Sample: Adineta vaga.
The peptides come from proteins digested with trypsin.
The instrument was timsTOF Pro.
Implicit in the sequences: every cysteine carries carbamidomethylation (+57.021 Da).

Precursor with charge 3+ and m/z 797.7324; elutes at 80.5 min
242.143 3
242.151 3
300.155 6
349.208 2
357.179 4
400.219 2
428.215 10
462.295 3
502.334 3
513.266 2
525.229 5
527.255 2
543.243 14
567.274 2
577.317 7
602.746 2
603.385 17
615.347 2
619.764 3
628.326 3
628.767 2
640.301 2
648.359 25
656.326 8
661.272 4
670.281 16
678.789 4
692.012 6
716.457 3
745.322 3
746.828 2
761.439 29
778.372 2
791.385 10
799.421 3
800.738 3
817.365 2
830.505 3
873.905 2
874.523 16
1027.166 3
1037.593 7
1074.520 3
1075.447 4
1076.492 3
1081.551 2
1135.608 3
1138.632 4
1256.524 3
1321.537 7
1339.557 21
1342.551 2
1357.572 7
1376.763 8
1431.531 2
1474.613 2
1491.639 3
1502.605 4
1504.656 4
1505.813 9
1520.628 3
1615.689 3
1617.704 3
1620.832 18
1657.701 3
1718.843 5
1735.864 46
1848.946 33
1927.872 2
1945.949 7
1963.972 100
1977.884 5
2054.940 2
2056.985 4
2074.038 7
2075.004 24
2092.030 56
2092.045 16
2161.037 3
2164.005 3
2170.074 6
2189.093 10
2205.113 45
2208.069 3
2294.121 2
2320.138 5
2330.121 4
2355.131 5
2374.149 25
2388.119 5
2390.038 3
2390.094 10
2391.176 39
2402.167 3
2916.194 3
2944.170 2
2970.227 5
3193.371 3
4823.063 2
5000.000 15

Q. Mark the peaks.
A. int LQ at 242.151; b3 at 300.155; int DLQ at 357.179; a4 at 400.219; b4 at 428.215; y4 at 502.334; b5-H2O at 525.229; b5 at 543.243; y5 at 603.385; y10 2+ at 615.347; a6 at 628.326; b6 at 656.326; y7 at 830.505; y11 at 1376.763; y12 at 1505.813; y13 at 1620.832; b14-H2O at 1657.701; y14-NH3 at 1718.843; y14 at 1735.864; y15 at 1848.946; y16-H2O at 1945.949; y16 at 1963.972; y17-H2O at 2074.038; y17-NH3 at 2075.004; y17 at 2092.030; y18 at 2205.113; y19 at 2320.138; prec at 2391.176

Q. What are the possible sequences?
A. ADLQDLDDEFRENNLTLLTR
ID confidence: 99%

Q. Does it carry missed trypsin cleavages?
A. 1 left uncut: after R11.

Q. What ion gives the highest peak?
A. The ion observed at m/z 1963.972 is y16. It represents the last 16 residues (DLDDEFRENNLTLLTR), charge 1+.

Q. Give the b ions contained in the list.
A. b3, b4, b5 and b6.